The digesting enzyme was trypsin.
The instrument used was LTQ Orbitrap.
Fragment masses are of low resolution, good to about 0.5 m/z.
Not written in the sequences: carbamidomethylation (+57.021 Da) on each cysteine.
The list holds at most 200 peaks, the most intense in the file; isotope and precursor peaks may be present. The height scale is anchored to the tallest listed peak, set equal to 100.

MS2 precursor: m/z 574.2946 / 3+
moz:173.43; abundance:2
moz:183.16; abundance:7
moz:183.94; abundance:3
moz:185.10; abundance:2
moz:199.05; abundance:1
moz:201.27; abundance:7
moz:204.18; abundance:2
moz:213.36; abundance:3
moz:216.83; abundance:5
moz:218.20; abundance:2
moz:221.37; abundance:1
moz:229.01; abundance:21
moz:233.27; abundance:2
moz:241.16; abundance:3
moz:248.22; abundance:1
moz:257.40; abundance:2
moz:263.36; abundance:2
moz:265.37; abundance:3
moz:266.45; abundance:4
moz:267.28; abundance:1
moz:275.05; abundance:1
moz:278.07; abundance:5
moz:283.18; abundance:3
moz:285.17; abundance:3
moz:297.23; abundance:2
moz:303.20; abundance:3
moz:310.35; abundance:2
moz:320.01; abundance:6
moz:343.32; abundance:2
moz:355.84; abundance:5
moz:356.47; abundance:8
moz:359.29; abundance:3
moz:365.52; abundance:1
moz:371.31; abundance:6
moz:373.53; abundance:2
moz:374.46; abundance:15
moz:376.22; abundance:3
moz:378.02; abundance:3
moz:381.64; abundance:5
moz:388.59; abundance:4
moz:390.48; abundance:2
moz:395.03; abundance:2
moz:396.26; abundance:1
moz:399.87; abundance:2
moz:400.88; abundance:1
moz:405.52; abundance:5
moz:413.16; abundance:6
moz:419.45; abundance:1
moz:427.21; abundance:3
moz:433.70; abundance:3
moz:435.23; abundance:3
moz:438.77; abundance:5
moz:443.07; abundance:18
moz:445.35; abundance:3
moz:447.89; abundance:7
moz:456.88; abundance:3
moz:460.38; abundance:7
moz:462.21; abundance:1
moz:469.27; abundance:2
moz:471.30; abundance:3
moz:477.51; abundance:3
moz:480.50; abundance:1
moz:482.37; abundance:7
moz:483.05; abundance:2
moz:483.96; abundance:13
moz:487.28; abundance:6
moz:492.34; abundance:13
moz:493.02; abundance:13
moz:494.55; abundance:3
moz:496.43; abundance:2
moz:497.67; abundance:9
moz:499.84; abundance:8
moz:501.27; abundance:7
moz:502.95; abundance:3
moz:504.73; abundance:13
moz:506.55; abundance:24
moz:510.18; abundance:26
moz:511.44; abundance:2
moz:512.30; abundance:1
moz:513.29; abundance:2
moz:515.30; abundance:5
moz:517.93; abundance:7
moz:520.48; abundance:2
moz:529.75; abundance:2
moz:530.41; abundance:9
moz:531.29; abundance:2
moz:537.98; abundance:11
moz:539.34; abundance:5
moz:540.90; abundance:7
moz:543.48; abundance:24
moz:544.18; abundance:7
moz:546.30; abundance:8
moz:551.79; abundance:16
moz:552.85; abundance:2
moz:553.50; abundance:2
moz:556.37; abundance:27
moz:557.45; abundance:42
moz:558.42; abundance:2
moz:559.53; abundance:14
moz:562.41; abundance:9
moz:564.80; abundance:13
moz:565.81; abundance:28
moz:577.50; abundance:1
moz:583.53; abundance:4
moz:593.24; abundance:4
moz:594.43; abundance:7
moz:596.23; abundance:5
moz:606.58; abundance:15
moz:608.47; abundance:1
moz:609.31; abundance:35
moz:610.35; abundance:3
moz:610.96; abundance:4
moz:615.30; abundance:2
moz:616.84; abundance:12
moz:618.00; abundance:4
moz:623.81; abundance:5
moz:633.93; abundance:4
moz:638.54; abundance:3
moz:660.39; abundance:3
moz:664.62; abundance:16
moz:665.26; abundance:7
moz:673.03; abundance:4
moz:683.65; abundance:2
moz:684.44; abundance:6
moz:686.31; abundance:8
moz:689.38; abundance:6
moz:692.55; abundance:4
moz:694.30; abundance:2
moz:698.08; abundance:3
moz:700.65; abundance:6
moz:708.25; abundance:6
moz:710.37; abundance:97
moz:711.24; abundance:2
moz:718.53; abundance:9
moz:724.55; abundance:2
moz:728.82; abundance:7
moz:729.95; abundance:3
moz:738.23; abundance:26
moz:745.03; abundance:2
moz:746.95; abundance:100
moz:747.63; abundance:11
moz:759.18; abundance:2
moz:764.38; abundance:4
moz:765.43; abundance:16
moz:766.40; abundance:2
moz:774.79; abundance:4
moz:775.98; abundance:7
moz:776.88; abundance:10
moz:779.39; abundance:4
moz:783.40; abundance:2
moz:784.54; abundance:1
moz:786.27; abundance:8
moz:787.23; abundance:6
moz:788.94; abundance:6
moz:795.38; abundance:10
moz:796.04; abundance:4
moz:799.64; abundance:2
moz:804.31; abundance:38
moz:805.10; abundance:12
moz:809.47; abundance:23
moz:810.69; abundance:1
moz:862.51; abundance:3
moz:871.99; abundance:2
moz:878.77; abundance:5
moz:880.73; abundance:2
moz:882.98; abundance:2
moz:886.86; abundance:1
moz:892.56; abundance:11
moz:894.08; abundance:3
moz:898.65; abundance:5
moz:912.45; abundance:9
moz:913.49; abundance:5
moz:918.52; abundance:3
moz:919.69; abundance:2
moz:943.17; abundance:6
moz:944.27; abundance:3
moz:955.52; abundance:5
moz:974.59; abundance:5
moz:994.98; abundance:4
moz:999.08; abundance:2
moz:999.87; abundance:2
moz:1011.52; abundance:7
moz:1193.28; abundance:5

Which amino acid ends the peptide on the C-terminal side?
Lysine [K].

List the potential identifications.
IDDDK[Label:13C(6)]DGFVTVDELK[Label:13C(6)]
Certainty: near certain
Close rivals: none

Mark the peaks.
229.01: b2 | 506.55: b9²⁺ | 510.18: y4 | 564.80: y10²⁺ | 593.24: b5 | 606.58: b11²⁺ | 609.31: y5 | 610.35: y5 M+1 | 708.25: b6 | 710.37: y6 | 711.24: y6 M+1 | 746.95: y13²⁺ | 765.43: b7 | 766.40: b7 M+1 | 795.38: y14-H2O²⁺ | 804.31: y14²⁺ | 809.47: y7 | 912.45: b8 | 913.49: b8 M+1 | 1011.52: b9

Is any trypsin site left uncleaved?
Count: 0.

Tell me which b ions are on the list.
b2, b5, b6, b7, b8, b9 and b11.

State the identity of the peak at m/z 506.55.
The m/z 506.55 peak is b9²⁺, meaning the first 9 residues (IDDDKDGFV), charge 2+.

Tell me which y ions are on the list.
y4, y5, y6, y7, y10, y13 and y14.